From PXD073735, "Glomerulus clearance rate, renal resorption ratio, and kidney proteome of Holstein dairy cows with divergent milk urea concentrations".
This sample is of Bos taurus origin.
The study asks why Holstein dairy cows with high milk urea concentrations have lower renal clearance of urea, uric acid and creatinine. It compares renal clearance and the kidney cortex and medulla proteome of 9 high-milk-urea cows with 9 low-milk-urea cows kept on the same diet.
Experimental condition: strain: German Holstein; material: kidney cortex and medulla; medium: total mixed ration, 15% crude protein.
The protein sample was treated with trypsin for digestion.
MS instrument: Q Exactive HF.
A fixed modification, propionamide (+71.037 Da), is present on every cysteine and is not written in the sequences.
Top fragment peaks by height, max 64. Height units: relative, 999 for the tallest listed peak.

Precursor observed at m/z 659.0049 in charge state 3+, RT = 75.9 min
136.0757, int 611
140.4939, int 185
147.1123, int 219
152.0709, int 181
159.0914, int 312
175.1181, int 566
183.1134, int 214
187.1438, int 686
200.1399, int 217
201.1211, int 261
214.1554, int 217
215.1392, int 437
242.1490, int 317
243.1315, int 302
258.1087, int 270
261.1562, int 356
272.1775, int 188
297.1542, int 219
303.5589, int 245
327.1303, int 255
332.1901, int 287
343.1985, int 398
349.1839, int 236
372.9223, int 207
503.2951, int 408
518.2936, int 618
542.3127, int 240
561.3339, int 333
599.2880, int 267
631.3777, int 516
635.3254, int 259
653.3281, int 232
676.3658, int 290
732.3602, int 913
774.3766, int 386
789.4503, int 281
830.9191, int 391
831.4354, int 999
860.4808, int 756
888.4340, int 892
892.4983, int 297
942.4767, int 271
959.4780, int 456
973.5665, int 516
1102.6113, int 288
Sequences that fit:
1. AKDINQEVYNFLATAGAK and a sodium ion in place of a proton (+21.982 Da), position not fixed by the fragments [probable]
Species: Bos taurus | Observed mass: 1973.993 Da
Fragment annotation:
imm. Y	136.0757
y_1	147.1123
b_2-NH3	183.1134
b_2	200.1399
y_2-NH3	201.1211
b_3-H2O	297.1542
y_6	518.2936
y_7	631.3777
y_17+++	635.3254
y_12++	653.3281
y_14++	774.3766
y_15++	830.9191
y_16++	888.4340
y_9	892.4983